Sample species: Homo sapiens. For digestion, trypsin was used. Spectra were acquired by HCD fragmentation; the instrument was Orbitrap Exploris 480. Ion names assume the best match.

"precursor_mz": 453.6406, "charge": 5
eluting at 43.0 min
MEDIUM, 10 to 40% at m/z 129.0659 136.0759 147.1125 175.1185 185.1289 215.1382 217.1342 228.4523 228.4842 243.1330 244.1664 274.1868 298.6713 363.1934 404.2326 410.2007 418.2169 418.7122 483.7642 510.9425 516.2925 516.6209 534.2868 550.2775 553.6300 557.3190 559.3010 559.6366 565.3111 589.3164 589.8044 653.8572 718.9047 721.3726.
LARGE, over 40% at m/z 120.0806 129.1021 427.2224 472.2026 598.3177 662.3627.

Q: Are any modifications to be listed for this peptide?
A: Nope.

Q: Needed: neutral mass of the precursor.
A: The neutral mass is 2263.167 Da, from (m/z − 1.00728) × 5.

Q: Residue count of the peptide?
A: Its length is 18 residues.

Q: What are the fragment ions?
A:
ion	m/z
y1	175.1185
y4²⁺	298.6713
y5²⁺	363.1934
y6²⁺	427.2224
y7²⁺	483.7642
y8²⁺	534.2868
y9²⁺	598.3177
y10²⁺	662.3627
y11²⁺	718.9047
y13³⁺	565.3111
b2	243.1330
b4	472.2026
y6-H2O²⁺	418.2169
y6-NH3²⁺	418.7122
y9-H2O²⁺	589.3164
y9-NH3²⁺	589.8044
y10-NH3²⁺	653.8572
a2	215.1382

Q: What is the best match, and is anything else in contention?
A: LENDVEQLKQTLQEQHRR - 0.99

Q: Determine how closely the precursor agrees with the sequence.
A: The calculated m/z comes out at 453.6407, for an error of -0.1 ppm.

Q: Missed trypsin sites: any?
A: The chain stayed uncut after K9 and R17, which makes 2.